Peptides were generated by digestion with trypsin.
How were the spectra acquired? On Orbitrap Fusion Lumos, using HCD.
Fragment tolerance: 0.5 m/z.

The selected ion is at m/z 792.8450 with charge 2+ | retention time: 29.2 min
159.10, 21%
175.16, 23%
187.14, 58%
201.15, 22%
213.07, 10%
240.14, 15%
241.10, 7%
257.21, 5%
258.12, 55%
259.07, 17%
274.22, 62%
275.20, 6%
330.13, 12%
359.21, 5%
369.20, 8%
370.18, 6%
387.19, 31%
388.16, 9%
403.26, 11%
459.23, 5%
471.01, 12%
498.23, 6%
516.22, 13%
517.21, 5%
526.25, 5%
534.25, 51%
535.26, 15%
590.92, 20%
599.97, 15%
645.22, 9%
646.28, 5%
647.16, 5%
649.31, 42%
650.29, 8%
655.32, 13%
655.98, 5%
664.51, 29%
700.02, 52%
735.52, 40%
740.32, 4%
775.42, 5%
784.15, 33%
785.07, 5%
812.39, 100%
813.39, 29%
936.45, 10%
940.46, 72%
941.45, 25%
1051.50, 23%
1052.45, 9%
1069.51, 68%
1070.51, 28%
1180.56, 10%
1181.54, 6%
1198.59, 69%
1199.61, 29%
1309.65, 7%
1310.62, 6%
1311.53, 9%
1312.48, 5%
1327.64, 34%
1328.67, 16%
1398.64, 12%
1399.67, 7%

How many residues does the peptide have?
13 residues in total.

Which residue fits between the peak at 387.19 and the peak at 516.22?
The match is glutamate (E): gap 129.03, residue mass 129.04.

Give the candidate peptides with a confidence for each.
DAAEEEKYDMEVR
Confidence: 99%

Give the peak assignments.
y1 +R = 175.16; y2 +V = 274.22; y3 +E = 403.26; y4 +M = 534.25; y5 +D = 649.31; y6 +Y = 812.39; y7 +K = 940.46; y7++ = 471.01; y8 +E = 1069.51; y9 +E = 1198.59; y9++ = 599.97; y10 +E = 1327.64; y10++ = 664.51; y11 +A = 1398.64; y11++ = 700.02; y12++ +A = 735.52; b2 +DA = 187.14; b3 +A = 258.12; b4 +E = 387.19; b5 +E = 516.22; b6 +E = 645.22; b8 +KY = 936.45; b9 +D = 1051.50; b11 +ME = 1311.53; y2-NH3 = 257.21; y9-H2O = 1180.56; y9-H2O++ = 590.92; y10-H2O = 1309.65; y10-H2O++ = 655.32; b3-H2O = 240.14; b4-H2O = 369.20; b5-H2O = 498.23; a2 = 159.10; a4 = 359.21; precursor-H2O++ = 784.15; b4 isotope = 388.16; y4 isotope = 535.26; y5 isotope = 650.29; y6 isotope = 813.39; y7 isotope = 941.45; b9 isotope = 1052.45; y8 isotope = 1070.51; y9 isotope = 1199.61; b11 isotope = 1312.48; y10 isotope = 1328.67; y11 isotope = 1399.67

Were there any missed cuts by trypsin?
Number missed: 1, directly after K7.

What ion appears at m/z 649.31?
Ion: y5. m/z: 649.31. Corresponds to the last 5 residues (DMEVR), charge 1+.